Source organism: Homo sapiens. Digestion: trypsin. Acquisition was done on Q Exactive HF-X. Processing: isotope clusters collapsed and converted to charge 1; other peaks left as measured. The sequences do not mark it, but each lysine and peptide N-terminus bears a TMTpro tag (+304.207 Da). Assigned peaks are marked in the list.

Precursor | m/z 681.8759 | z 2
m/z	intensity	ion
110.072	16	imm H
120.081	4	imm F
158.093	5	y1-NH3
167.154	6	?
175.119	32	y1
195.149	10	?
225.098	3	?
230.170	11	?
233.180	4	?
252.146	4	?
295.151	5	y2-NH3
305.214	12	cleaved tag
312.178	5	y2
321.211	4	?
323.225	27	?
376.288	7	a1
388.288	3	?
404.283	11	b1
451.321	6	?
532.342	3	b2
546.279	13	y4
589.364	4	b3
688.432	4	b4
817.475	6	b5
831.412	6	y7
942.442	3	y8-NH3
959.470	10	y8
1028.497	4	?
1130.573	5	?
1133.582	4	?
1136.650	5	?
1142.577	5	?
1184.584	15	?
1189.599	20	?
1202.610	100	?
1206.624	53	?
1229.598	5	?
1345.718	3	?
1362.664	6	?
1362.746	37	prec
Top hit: VQGVEFSHR
Match confidence: 0.99
Modifications: only the fixed ones; Theoretical neutral mass: 1361.7376 Da; Error: -0.3 ppm; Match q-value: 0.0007; From protein: Apolipoprotein B-100 (APOB, P04114); Position in protein: 1859-1867; Order not fixed by the main ion series: F6-S7